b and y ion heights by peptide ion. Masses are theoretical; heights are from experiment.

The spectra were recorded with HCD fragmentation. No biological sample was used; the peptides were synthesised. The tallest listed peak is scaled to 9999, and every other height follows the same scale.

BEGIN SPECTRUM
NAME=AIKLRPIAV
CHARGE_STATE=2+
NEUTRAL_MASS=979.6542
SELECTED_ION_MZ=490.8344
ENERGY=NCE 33
| M/Z | abundance | ion |
| ----- | ----- | ----- |
| 796.540 | 9999 | y(7) |
| 668.445 | 7201 | y(6) |
| 398.774 | 3601 | y(7)²⁺ |
| 555.361 | 1800 | y(5) |
| 679.461 | 1300 | b(6) |
| 118.086 | 1000 | y(1) |
| 185.128 | 1000 | b(2) |
| 189.123 | 900 | y(2) |
| 340.234 | 900 | b(6)²⁺ |
| 396.776 | 800 | b(7)²⁺ |
| 792.545 | 700 | b(7) |
| 455.316 | 600 | y(8)²⁺ |
| 582.409 | 600 | b(5) |
| 863.583 | 600 | b(8) |
| 432.295 | 500 | b(8)²⁺ |
| 291.708 | 300 | b(5)²⁺ |
| 426.307 | 300 | b(4) |
| 909.624 | 300 | y(8) |
END SPECTRUM

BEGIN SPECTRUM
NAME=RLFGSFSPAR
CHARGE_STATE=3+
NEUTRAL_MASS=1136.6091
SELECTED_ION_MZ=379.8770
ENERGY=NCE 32
| M/Z | abundance | ion |
| ----- | ----- | ----- |
| 343.209 | 9999 | y(3) |
| 430.241 | 6201 | y(4) |
| 561.314 | 5400 | b(5) |
| 175.119 | 4899 | y(1) |
| 474.282 | 3501 | b(4) |
| 172.108 | 3000 | y(3)²⁺ |
| 246.156 | 2199 | y(2) |
| 708.383 | 1999 | b(6) |
| 270.192 | 1899 | b(2) |
| 417.261 | 1400 | b(3) |
| 577.309 | 1300 | y(5) |
| 215.624 | 500 | y(4)²⁺ |
| 664.341 | 200 | y(6) |
| 721.363 | 100 | y(7) |
END SPECTRUM

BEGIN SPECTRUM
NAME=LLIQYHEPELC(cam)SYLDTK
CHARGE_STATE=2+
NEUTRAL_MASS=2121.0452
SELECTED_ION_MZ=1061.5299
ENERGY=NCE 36
| M/Z | abundance | ion |
| ----- | ----- | ----- |
| 227.175 | 9999 | b(2) |
| 248.160 | 8100 | y(2) |
| 1225.577 | 3999 | y(10) |
| 897.483 | 3100 | b(7) |
| 147.113 | 2700 | y(1) |
| 363.187 | 2700 | y(3) |
| 768.440 | 1899 | b(6) |
| 340.259 | 1800 | b(3) |
| 476.271 | 1800 | y(4) |
| 468.318 | 1400 | b(4) |
| 726.367 | 1300 | y(6) |
| 886.398 | 1300 | y(7) |
| 1123.578 | 1300 | b(9) |
| 639.335 | 1200 | y(5) |
| 631.381 | 800 | b(5) |
| 999.482 | 800 | y(8) |
| 1354.620 | 800 | y(11) |
| 1236.662 | 700 | b(10) |
| 1491.678 | 500 | y(12) |
| 880.440 | 400 | b(14)²⁺ |
| 562.293 | 300 | b(9)²⁺ |
| 1128.524 | 300 | y(9) |
| 1396.693 | 200 | b(11) |
| 1483.725 | 200 | b(12) |
END SPECTRUM

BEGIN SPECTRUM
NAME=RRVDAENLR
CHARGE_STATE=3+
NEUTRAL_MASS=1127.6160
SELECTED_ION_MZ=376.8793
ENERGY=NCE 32
| M/Z | abundance | ion |
| ----- | ----- | ----- |
| 264.156 | 9999 | b(4)²⁺ |
| 175.119 | 7597 | y(1) |
| 402.246 | 7001 | y(3) |
| 602.326 | 5600 | y(5) |
| 421.217 | 5097 | b(7)²⁺ |
| 364.196 | 2500 | b(6)²⁺ |
| 531.289 | 2300 | y(4) |
| 157.108 | 1500 | b(2)²⁺ |
| 288.203 | 1200 | y(2) |
| 477.759 | 1200 | b(8)²⁺ |
| 717.353 | 700 | y(6) |
| 299.675 | 500 | b(5)²⁺ |
| 816.421 | 500 | y(7) |
| 206.643 | 300 | b(3)²⁺ |
| 313.210 | 300 | b(2) |
| 412.278 | 200 | b(3) |
| 727.385 | 200 | b(6) |
| 841.427 | 200 | b(7) |
END SPECTRUM

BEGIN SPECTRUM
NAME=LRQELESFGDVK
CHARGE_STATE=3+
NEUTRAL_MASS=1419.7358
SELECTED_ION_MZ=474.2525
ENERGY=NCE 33
| M/Z | abundance | ion |
| ----- | ----- | ----- |
| 527.294 | 9999 | b(4) |
| 652.330 | 5297 | y(6) |
| 246.181 | 4599 | y(2) |
| 640.378 | 3798 | b(5) |
| 418.230 | 3200 | y(4) |
| 565.298 | 2199 | y(5) |
| 769.420 | 1800 | b(6) |
| 781.373 | 1800 | y(7) |
| 147.113 | 1600 | y(1) |
| 398.251 | 1200 | b(3) |
| 264.150 | 1000 | b(4)²⁺ |
| 270.192 | 900 | b(2) |
| 856.452 | 600 | b(7) |
| 361.208 | 500 | y(3) |
| 391.190 | 500 | y(7)²⁺ |
| 283.153 | 400 | y(5)²⁺ |
| 320.692 | 300 | b(5)²⁺ |
| 654.333 | 300 | y(11)²⁺ |
| 894.457 | 200 | y(8) |
END SPECTRUM

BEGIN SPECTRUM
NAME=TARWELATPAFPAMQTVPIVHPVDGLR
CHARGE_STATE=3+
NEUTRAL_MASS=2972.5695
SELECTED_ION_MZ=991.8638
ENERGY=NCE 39
| M/Z | abundance | ion |
| ----- | ----- | ----- |
| 345.224 | 9999 | y(3) |
| 1102.637 | 8100 | y(10) |
| 656.373 | 5000 | y(6) |
| 175.119 | 3300 | y(1) |
| 1244.642 | 3300 | b(11) |
| 929.484 | 3000 | b(8) |
| 1097.574 | 2900 | b(10) |
| 793.432 | 2099 | y(7) |
| 828.436 | 1700 | b(7) |
| 644.315 | 1400 | b(5) |
| 329.193 | 1100 | b(3) |
| 757.399 | 1000 | b(6) |
| 1201.705 | 1000 | y(11) |
| 892.500 | 800 | y(8) |
| 1302.753 | 800 | y(12) |
| 1412.732 | 800 | b(13) |
| 397.219 | 700 | y(7)²⁺ |
| 460.251 | 600 | y(4) |
| 551.822 | 600 | y(10)²⁺ |
| 465.246 | 500 | b(8)²⁺ |
| 1005.584 | 400 | y(9) |
| 1430.811 | 400 | y(13) |
| 1729.942 | 400 | y(16) |
| 165.100 | 300 | b(3)²⁺ |
| 173.092 | 300 | b(2) |
| 258.140 | 300 | b(4)²⁺ |
| 513.772 | 300 | b(9)²⁺ |
| 671.351 | 300 | b(12)²⁺ |
| 1026.537 | 300 | b(9) |
| 1543.773 | 300 | b(14) |
| 549.291 | 200 | b(10)²⁺ |
END SPECTRUM

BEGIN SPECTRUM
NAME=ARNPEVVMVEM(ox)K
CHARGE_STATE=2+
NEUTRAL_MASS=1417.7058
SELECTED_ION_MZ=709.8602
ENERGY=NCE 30
| M/Z | abundance | ion |
| ----- | ----- | ----- |
| 1125.572 | 9999 | b(10) |
| 294.148 | 6664 | y(2) |
| 897.461 | 6664 | b(8) |
| 766.421 | 6293 | b(7) |
| 996.530 | 4814 | b(9) |
| 147.113 | 3332 | y(1) |
| 423.191 | 2964 | y(3) |
| 653.300 | 2221 | y(5) |
| 342.188 | 1852 | b(3) |
| 383.714 | 1852 | b(7)²⁺ |
| 449.234 | 1852 | b(8)²⁺ |
| 498.768 | 1852 | b(9)²⁺ |
| 522.259 | 1852 | y(4) |
| 568.284 | 1852 | b(5) |
| 1272.608 | 1111 | b(11) |
| 752.368 | 741 | y(6) |
| 1077.532 | 741 | y(9) |
| 228.146 | 370 | b(2) |
END SPECTRUM

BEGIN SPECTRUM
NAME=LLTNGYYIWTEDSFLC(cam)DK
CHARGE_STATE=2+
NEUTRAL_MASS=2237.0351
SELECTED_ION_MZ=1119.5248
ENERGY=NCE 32
| M/Z | abundance | ion |
| ----- | ----- | ----- |
| 1300.551 | 9999 | y(10) |
| 1114.472 | 5400 | y(9) |
| 422.170 | 4799 | y(3) |
| 769.355 | 4299 | y(6) |
| 1413.635 | 4299 | y(11) |
| 535.254 | 3999 | y(4) |
| 1576.699 | 3999 | y(12) |
| 1013.424 | 2800 | y(8) |
| 227.175 | 2400 | b(2) |
| 884.382 | 1999 | y(7) |
| 682.323 | 1000 | y(5) |
| 262.140 | 900 | y(2) |
| 147.113 | 600 | y(1) |
| 328.223 | 600 | b(3) |
| 825.414 | 600 | b(7) |
END SPECTRUM

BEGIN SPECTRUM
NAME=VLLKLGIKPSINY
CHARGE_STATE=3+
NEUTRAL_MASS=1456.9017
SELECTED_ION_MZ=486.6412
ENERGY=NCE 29
| M/Z | abundance | ion |
| ----- | ----- | ----- |
| 182.081 | 9999 | y(1) |
| 213.160 | 6699 | b(2) |
| 296.124 | 1800 | y(2) |
| 623.382 | 1300 | y(11)²⁺ |
| 638.921 | 1300 | b(12)²⁺ |
| 326.244 | 1000 | b(3) |
| 737.528 | 1000 | b(7) |
| 567.423 | 900 | b(5) |
| 679.924 | 700 | y(12)²⁺ |
| 566.840 | 600 | y(10)²⁺ |
| 1004.578 | 600 | y(9) |
| 454.339 | 500 | b(4) |
| 581.900 | 500 | b(11)²⁺ |
| 624.444 | 500 | b(6) |
| 593.293 | 400 | y(5) |
| 891.493 | 400 | y(8) |
| 721.388 | 300 | y(6) |
| 865.623 | 300 | b(8) |
| 481.842 | 100 | b(9)²⁺ |
END SPECTRUM

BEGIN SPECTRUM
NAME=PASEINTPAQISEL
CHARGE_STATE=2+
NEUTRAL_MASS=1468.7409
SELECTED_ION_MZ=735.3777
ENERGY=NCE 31
| M/Z | abundance | ion |
| ----- | ----- | ----- |
| 713.346 | 9999 | b(7) |
| 1009.495 | 7738 | b(10) |
| 757.409 | 6664 | y(7) |
| 498.256 | 6308 | b(5) |
| 385.172 | 5952 | b(4) |
| 612.299 | 5000 | b(6) |
| 348.177 | 3691 | y(3) |
| 132.102 | 3571 | y(1) |
| 169.097 | 3095 | b(2) |
| 881.436 | 2976 | b(9) |
| 261.145 | 2262 | y(2) |
| 1122.579 | 1904 | b(11) |
| 256.129 | 1666 | b(3) |
| 461.261 | 1428 | y(4) |
| 858.457 | 1428 | y(8) |
| 589.319 | 952 | y(5) |
END SPECTRUM

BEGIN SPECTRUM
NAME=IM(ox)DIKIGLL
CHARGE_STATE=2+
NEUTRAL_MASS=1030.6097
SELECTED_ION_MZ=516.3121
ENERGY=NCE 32
| M/Z | abundance | ion |
| ----- | ----- | ----- |
| 771.497 | 9999 | y(7) |
| 918.533 | 7099 | y(8) |
| 543.386 | 4499 | y(5) |
| 132.102 | 3798 | y(1) |
| 376.154 | 3701 | b(3) |
| 787.438 | 3300 | b(7) |
| 617.333 | 2900 | b(5) |
| 459.770 | 2800 | y(8)²⁺ |
| 261.127 | 2600 | b(2) |
| 656.471 | 2300 | y(6) |
| 394.223 | 1500 | b(7)²⁺ |
| 900.522 | 1500 | b(8) |
| 489.238 | 1200 | b(4) |
| 245.186 | 1100 | y(2) |
| 730.417 | 1000 | b(6) |
END SPECTRUM

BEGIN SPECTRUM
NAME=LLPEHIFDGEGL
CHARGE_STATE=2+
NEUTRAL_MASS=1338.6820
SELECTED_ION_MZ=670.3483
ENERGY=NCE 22
| M/Z | abundance | ion |
| ----- | ----- | ----- |
| 557.264 | 9999 | y(10)²⁺ |
| 1113.521 | 7001 | y(10) |
| 227.175 | 3200 | b(2) |
| 189.123 | 2099 | y(2) |
| 1151.573 | 1899 | b(10) |
| 604.801 | 1200 | b(11)²⁺ |
| 576.290 | 900 | b(10)²⁺ |
| 965.509 | 800 | b(8) |
| 850.482 | 700 | b(7) |
| 1208.595 | 700 | b(11) |
| 375.187 | 500 | y(4) |
| 490.214 | 500 | y(5) |
| 637.283 | 500 | y(6) |
| 703.414 | 500 | b(6) |
| 132.102 | 400 | y(1) |
| 613.806 | 300 | y(11)²⁺ |
| 1022.531 | 300 | b(9) |
| 590.330 | 200 | b(5) |
| 887.426 | 200 | y(8) |
| 318.166 | 100 | y(3) |
END SPECTRUM